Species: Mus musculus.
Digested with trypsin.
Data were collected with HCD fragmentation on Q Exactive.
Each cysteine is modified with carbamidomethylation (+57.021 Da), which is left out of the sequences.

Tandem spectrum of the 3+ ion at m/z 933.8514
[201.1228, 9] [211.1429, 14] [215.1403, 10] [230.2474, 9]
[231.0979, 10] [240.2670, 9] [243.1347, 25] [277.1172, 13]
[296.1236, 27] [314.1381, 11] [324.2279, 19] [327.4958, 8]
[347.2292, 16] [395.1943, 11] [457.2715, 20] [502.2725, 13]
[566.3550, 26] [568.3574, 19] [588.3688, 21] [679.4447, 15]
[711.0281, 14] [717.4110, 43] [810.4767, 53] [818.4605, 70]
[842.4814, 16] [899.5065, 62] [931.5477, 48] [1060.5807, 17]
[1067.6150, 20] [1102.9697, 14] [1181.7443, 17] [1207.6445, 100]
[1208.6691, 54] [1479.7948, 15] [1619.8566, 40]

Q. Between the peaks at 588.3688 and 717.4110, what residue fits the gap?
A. The observed gap, 129.0422, agrees with the residue mass of glutamate (E), 129.0426.

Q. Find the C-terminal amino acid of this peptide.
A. The residue is lysine (K).

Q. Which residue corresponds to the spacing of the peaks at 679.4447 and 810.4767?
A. Observed difference: 131.0320. Matching residue: methionine (M). Residue mass: 131.0405.

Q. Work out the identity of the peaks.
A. 201.1228 is internal LS, 211.1429 is internal LP, 215.1403 is a(2), 231.0979 is internal TE, 243.1347 is b(2), 277.1172 is internal FE, 324.2279 is internal LPL, 347.2292 is y(3), 457.2715 is y(4)-H2O, 566.3550 is b(5), 588.3688 is y(5), 679.4447 is b(6), 717.4110 is y(6), 810.4767 is b(7), 818.4605 is y(7), 931.5477 is y(8), 1060.5807 is y(9), 1067.6150 is b(10), 1207.6445 is y(10), 1619.8566 is y(14)

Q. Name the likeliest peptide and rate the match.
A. LELPLIMLSGLPDTVFEITELQSLK
Confidence: 0.90

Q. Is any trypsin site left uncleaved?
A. None.

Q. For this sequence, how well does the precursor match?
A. The calculated m/z comes out at 933.8537, for an error of -2.4 ppm.